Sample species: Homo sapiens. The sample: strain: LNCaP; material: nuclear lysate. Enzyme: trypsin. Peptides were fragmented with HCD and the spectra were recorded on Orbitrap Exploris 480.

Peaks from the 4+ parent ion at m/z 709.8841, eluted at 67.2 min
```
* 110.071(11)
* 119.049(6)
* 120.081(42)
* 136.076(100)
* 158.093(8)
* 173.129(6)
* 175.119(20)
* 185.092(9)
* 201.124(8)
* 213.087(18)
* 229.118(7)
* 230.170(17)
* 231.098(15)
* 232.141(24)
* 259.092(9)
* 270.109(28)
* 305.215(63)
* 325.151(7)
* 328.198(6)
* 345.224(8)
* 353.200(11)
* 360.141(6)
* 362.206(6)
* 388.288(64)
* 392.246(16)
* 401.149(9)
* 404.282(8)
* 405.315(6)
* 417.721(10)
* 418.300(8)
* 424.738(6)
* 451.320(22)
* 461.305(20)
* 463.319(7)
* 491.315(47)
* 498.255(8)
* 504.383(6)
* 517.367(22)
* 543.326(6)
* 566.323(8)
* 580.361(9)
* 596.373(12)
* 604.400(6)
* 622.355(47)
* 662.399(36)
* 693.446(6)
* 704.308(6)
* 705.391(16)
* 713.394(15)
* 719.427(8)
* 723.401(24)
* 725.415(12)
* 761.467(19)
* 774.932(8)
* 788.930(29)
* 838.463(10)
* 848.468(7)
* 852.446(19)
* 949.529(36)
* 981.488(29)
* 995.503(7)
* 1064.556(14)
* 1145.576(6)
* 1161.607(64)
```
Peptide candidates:
1. [+304.2071]-SVMTEEYK[+304.2071]VPDGMVGFIIGR 0.99
Mass error: -3.1 ppm
Matched intensity: 68%
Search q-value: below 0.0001
Measured neutral mass: 2835.507 Da
Residues whose order the peaks leave open: Y7-K8, G12-M13, G15-I17
Explained peaks: [(136.076, "imm. Y"), (1161.607, "y11"), (305.215, "whole tag"), (491.315, "b2"), (622.355, "b3"), (120.081, "imm. F"), (662.399, "y6"), (949.529, "y9"), (981.488, "b6"), (788.930, "b8(2+)"), (270.109, "internal PDG"), (232.141, "y2"), (723.401, "b4"), (175.119, "y1"), (761.467, "y7"), (852.446, "b5"), (213.087, "internal PD"), (392.246, "b1"), (231.098, "internal TE"), (1064.556, "y10"), (725.415, "internal EYK[+304.2071]"), (596.373, "internal YK[+304.2071]"), (838.463, "b9(2+)"), (185.092, "internal PD-28"), (259.092, "internal EE"), (401.149, "internal PDGM"), (345.224, "y3"), (158.093, "y1-17"), (463.319, "a2"), (360.141, "internal TEE"), (328.198, "y3-17")]